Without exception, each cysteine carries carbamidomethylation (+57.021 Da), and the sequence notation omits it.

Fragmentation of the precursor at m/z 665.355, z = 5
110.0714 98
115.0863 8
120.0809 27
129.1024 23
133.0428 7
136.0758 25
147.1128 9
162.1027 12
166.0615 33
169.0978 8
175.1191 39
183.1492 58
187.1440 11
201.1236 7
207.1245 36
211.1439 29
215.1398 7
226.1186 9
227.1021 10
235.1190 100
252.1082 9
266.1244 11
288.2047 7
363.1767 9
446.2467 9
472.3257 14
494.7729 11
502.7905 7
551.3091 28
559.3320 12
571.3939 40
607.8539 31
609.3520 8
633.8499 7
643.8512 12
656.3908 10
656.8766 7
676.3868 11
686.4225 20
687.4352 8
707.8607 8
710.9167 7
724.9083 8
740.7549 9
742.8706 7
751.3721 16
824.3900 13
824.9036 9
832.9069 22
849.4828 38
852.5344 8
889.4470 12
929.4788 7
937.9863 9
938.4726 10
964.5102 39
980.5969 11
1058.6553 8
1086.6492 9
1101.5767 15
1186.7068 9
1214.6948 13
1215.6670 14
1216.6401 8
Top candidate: PHQGALVERIIPHPLYSAQNHDYDVALLR (near certain)
Mods: none; Formula: C150H232N44O42; Cleavages seen: 19 of 28
Ion assignments: Imm-H = 110.0714, Imm-Y = 136.0758, y1 = 175.1191, int. IP-28 = 183.1492, a2 = 207.1245, int. IP = 211.1439, b2 = 235.1190, int. NH = 252.1082, int. HQ = 266.1244, y2 = 288.2047, b3 = 363.1767, y4 = 472.3257, b9(2+) = 494.7729, b10(2+) = 551.3091, y5 = 571.3939, b11(2+) = 607.8539, b12(2+) = 656.3908, y6 = 686.4225, y12(2+) = 707.8607, b13(2+) = 724.9083, y13-17(2+) = 742.8706, y13(2+) = 751.3721, y14-17(2+) = 824.3900, y14(2+) = 832.9069, y7 = 849.4828, y15(2+) = 889.4470, y16(2+) = 937.9863, y8 = 964.5102, y9 = 1101.5767, a11 = 1186.7068, b11 = 1214.6948

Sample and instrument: Conditions of this sample: run type: standard. The peptide ions were fragmented by HCD. Source: synthetic peptides.